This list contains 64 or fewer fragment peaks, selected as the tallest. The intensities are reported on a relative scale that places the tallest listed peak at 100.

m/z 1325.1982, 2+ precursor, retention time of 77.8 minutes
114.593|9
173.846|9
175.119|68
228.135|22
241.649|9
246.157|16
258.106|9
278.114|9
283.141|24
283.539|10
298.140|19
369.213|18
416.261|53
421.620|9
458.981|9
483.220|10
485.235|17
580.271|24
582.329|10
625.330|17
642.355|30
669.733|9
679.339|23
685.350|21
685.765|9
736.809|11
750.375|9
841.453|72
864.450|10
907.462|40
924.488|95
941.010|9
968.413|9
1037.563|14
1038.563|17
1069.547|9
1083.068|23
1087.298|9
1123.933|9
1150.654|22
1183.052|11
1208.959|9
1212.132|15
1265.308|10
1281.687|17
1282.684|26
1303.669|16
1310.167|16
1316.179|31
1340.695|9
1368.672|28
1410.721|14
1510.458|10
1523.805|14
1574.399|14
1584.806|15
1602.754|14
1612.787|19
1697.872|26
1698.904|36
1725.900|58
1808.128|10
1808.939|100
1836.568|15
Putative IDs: {"VQQELSRPGMLEMLLPGQPEAVAR": "99%"}
Mods: none
Formula: C114H193N33O35S2
Precursor error: +1.5 ppm
Intensity explained: 69%
Protein: Glutathione synthetase (GSS, P48637)
Location: 307-330
Observed mass: 2648.382 Da
Assignments:
1808.94 → y17
924.49 → y9
841.45 → b7
175.12 → y1
1725.90 → b15
416.26 → y4
907.46 → y9-NH3
1316.18 → precursor-H2O++
642.36 → y6
1368.67 → b12
1282.68 → y12 isotope
580.27 → int PGQPEA
283.14 → int PGQ
1083.07 → y20++
228.14 → b2
1150.65 → y11
685.35 → b6
298.14 → int PEA
1612.79 → b14
1038.56 → y10 isotope
1281.69 → y12
485.24 → b4
625.33 → y6-NH3
246.16 → y2
1037.56 → y10
1523.81 → y14
1410.72 → y13
1340.70 → a12
258.11 → int QE
750.38 → b13++

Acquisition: Taxonomy: Homo sapiens. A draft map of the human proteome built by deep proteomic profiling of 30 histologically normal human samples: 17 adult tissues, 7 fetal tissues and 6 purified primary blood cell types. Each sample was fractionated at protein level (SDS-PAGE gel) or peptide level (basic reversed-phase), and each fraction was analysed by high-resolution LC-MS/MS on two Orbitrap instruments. The sample: clinical group: histologically normal; time: adult; material: urinary bladder; extract: basic reversed-phase peptide fractionation; method: basic reversed-phase fractionation, LTQ Orbitrap Elite; fraction: 02. The peptides come from proteins digested with trypsin. The experiment used HCD for fragmentation.